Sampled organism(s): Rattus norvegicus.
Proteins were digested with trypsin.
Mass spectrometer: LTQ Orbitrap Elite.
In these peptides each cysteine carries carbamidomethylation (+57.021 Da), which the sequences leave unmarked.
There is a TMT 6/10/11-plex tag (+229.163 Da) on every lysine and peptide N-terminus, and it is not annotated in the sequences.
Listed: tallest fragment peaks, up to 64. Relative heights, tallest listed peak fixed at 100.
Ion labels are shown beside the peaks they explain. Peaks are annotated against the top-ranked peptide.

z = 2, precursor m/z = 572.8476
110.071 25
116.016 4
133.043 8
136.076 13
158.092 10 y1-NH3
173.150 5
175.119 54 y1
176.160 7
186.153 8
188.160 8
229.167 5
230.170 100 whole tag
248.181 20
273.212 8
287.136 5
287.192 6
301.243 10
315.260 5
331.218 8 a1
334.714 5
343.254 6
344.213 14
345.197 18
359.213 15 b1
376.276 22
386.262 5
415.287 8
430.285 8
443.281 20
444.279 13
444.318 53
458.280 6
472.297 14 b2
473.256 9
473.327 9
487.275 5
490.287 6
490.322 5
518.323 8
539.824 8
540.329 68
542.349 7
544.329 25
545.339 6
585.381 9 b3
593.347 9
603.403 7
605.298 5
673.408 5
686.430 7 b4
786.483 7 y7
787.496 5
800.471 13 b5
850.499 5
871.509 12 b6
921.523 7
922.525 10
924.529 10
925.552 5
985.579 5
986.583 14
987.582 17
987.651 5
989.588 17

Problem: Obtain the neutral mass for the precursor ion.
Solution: 1143.681 Da, obtained as 2 × (m/z − 1.00728).

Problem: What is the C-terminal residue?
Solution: Arginine (R).

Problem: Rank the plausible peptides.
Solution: EIITNAVR
Reliability: almost certain, 99%
Alternative assignments: nothing close